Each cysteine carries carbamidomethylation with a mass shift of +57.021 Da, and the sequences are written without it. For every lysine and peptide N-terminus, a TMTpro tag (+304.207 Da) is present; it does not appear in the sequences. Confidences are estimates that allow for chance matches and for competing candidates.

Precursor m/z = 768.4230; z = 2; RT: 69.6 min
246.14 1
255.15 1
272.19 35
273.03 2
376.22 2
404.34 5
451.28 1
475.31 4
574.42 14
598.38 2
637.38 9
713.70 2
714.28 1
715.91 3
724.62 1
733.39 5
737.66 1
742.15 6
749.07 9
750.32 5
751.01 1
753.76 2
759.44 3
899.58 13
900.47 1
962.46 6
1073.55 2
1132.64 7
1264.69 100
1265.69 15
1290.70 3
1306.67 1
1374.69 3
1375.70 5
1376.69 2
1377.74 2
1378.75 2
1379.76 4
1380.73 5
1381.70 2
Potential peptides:
  VAVPLDYSDPR [99%]
Molecular formula: C63[13C]7H111N15[15N]2O21
Calculated monoisotopic mass: 1534.8316 Da
Explained intensity: 72%
Backbone bonds with an ion: 5 of 10
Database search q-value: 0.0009
Protein match: Exported protease (KY5_1376c, A0A291Q4K4)
Position in protein: 58-68
Species: Streptomyces formicae
Precursor neutral mass: 1534.831 Da
Order not fixed by the main ion series: P4-D6, Y7-D9, P10-R11
Identified fragments:
1264.69 b9
272.19 y2
1265.69 b9+i
574.42 b3
899.58 b6
637.38 y5
962.46 y8
404.34 b1
475.31 b2
759.44 parent-H2O^2
376.22 a1
900.47 b6+i
255.15 y2-NH3

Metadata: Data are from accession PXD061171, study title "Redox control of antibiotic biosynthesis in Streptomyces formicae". The sample was prepared from Streptomyces formicae. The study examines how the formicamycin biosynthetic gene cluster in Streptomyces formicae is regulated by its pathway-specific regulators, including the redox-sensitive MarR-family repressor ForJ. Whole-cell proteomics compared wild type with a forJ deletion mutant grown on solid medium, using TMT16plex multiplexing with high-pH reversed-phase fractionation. Recorded for this sample: material: whole-cell biomass; medium: SFM agar; time: 5 days growth. The protease here was trypsin. Which instrument and fragmentation? Orbitrap Eclipse and CID. Fragment m/z values are accurate only to about 0.5.